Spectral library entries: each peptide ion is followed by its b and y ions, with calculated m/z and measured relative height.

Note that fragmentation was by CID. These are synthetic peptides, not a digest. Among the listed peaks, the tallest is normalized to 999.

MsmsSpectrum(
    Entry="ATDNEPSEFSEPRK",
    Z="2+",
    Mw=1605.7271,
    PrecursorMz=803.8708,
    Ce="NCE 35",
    x=np.array([1076.537,660.315,400.267,763.410,531.205,717.828,616.341,529.309,768.352,538.772,1207.475,979.484,1205.580,603.293,730.818,892.452,402.162,715.289,991.400,1078.432,446.730,628.257,844.332,1434.650]),
    rel_int=np.array([999,300,270,250,200,140,120,100,100,90,80,70,60,30,30,30,20,20,20,20,10,10,10,10]),
    annotation=["y9","y11^2","y3","y6","b5","y12^2","y5","y4","y13^2","y9^2","b11","y8","y10","y10^2","b13^2","y7","b4","b7","b9","b10","y7^2","b6","b8","y12"]
)

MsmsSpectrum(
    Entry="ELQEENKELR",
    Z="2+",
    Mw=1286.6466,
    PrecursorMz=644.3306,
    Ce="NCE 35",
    x=np.array([1045.527,579.809,288.203,371.193,500.235,788.426,417.246,545.341,659.383,917.469,243.134,629.278,1113.542,459.238,500.733,523.267,557.275,1000.458,1158.611,330.195,743.321]),
    rel_int=np.array([999,120,70,50,50,50,40,40,40,40,30,30,30,20,20,20,20,20,20,10,10]),
    annotation=["y8","y9^2","y2","b3","b4","y6","y3","y4","y5","y7","b2","b5","b9","y7^2","b8^2","y8^2","b9^2","b8","y9","y5^2","b6"]
)

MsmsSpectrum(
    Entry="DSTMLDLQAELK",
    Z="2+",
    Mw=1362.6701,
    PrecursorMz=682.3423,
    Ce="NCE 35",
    x=np.array([816.446,929.530,460.277,548.238,581.313,701.419,588.335,1104.488,1217.572,904.408,1060.571,663.265,389.239,975.445,435.154,260.197,776.349,304.114,624.829,530.789,1161.618,408.727]),
    rel_int=np.array([999,919,519,390,370,330,310,300,280,260,210,200,190,190,160,150,150,80,70,50,30,20]),
    annotation=["y7","y8","y4","b5","y10^2","y6","y5","b10","b11","b8","y9","b6","y3","b9","b4","y2","b7","b3","y11^2","y9^2","y10","y7^2"]
)

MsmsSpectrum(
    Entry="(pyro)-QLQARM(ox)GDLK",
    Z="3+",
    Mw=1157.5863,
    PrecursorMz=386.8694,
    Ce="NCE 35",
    x=np.array([403.713,368.195,353.182,260.197,467.742,225.123,375.224,424.219,364.181,450.206,432.245,290.144,579.281,580.320]),
    rel_int=np.array([999,669,539,160,140,120,110,110,90,90,80,40,40,30]),
    annotation=["y7^2","y6^2","b3","y2","y8^2","b2","y3","b4","b6^2","b8^2","y4","y5^2","y5","b5"]
)

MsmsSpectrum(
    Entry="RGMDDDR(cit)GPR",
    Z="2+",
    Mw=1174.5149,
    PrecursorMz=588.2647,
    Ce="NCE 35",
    x=np.array([690.251,486.278,329.193,460.197,575.224,716.332,601.305,272.172,416.183,510.214,1019.421,831.359,847.336,904.358]),
    rel_int=np.array([999,599,310,270,240,150,130,40,20,20,20,10,10,10]),
    annotation=["b6","y4","y3","b4","b5","y6","y5","y2","y7^2","y9^2","y9","y7","b7","b8"]
)

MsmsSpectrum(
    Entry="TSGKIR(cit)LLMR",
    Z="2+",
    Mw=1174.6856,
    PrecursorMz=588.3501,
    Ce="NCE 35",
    x=np.array([802.497,532.328,689.413,494.310,487.287,374.203,306.159,419.243,537.826,870.541,465.799,987.613,1001.581,757.457,644.373,175.119,930.592,189.087,244.147,246.108,401.752,501.294]),
    rel_int=np.array([999,849,819,769,599,310,290,280,230,170,160,130,120,100,80,50,40,30,20,20,20,10]),
    annotation=["y6","y4","y5","y8^2","b5","b4","y2","y3","y9^2","b8","y7^2","y8","b9","b7","b6","y1","y7","b2","b5^2","b3","y6^2","b9^2"]
)

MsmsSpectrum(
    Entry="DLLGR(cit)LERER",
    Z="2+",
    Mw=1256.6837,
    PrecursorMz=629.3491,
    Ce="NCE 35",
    x=np.array([571.836,460.263,1083.579,702.389,229.118,304.162,342.202,515.294,589.305,399.224,458.752,798.436,954.537,351.698,556.309,916.496]),
    rel_int=np.array([999,150,120,60,30,30,30,30,30,20,20,20,20,10,10,10]),
    annotation=["y9^2","y3","b9","y5","b2","y2","b3","y8^2","y4","b4","y7^2","b7","b8","y5^2","b5","y7"]
)